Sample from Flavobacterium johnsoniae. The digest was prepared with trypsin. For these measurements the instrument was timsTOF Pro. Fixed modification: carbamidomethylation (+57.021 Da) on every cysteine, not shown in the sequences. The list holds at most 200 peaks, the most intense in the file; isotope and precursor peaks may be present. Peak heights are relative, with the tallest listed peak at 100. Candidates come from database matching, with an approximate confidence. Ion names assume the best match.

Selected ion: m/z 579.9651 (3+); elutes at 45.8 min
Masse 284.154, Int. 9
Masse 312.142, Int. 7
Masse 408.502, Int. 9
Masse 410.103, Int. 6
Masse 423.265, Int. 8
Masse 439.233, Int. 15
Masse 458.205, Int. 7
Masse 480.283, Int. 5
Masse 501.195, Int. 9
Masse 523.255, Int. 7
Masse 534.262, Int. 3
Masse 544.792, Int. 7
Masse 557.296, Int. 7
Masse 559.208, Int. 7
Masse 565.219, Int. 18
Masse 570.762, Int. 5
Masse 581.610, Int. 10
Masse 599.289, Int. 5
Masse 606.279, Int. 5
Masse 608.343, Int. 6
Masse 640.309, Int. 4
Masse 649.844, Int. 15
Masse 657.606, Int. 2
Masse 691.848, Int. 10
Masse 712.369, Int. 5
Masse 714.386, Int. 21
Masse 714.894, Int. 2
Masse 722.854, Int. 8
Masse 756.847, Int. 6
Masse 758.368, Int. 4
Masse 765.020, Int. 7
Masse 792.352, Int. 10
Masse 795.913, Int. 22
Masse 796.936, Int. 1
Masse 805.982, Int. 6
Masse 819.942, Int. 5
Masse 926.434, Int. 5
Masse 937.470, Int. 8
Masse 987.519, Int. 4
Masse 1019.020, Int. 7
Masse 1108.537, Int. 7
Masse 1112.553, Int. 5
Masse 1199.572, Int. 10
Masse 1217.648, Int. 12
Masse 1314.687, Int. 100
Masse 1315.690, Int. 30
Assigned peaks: y7^2 480.283, y8^2 +E 544.792, y9 +E 1217.648, y10 +P 1314.687, y11^2 +L 714.386, y12^2 +Y 795.913, y11^2 13C 714.894, y10 13C 1315.690
Suggested sequence: FYLPEEDRWITLR 90%
Matched intensity: 42%
Cleavages seen: 6 of 12
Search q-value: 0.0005
From protein: Large ribosomal subunit protein bL28 (rpmB, A5F9Z1)
Order not shown by the fragments: D7-R13